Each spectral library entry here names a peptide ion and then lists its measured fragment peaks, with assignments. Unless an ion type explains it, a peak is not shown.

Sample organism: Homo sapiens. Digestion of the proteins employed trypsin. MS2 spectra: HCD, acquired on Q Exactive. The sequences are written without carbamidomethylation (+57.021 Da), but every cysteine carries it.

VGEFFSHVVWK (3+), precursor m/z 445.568
```
- 120.0809 (100) <immonium F>;
- 110.0714 (60) <immonium H>;
- 129.1021 (38) <a2+>;
- 147.1126 (23) <y1+>;
- 159.0912 (19) <immonium W>;
- 333.1916 (16) <y2+>;
- 130.0862 (14) <y1-NH3+>;
- 157.0969 (13) <b2+>;
- 432.2609 (12) <y3+>;
- 324.1665 (10) <internal SHV>;
- 102.0553 (9) <immonium E>;
- 531.3295 (9) <y4+>;
- 755.4119 (8) <y6+>;
- 471.2342 (7) <internal FSHV>;
- 334.1397 (6) <internal GEF>;
- 804.3647 (6) <b7+>
```
How sure: 0.99

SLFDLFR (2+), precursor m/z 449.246
```
- 86.0969 (100) <immonium L/I>;
- 120.0808 (46) <immonium F>;
- 175.1187 (27) <y1+>;
- 201.1230 (17) <b2+>;
- 435.2706 (13) <y3+>;
- 305.1600 (13) <y2-NH3+>;
- 158.0920 (6) <y1-NH3+>;
- 88.0397 (5) <immonium D>;
- 322.1863 (4) <y2+>;
- 183.1127 (3) <b2-H2O+>;
- 112.0868 (3) <immonium R-NH3>
```
How sure: 0.90

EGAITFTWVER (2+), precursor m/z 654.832
```
- 120.0809 (100) <immonium F>;
- 938.4705 (74) <y7+>;
- 175.1189 (62) <y1+>;
- 258.1087 (38) <b3+>;
- 837.4227 (34) <y6+>;
- 159.0915 (34) <immonium W>;
- 187.0713 (31) <b2+>;
- 102.0554 (26) <a1+>;
- 690.3591 (25) <y5+>;
- 589.3096 (18) <y4+>;
- 240.0976 (17) <b3-H2O+>;
- 1051.5536 (15) <y8+>;
- 112.0871 (10) <immonium R-NH3>;
- 169.0605 (8) <b2-H2O+>;
- 454.2273 (8) <b5-H2O+>;
- 343.1975 (7) <internal GAIT>;
- 159.0767 (7) <a2+>
```
How sure: 0.99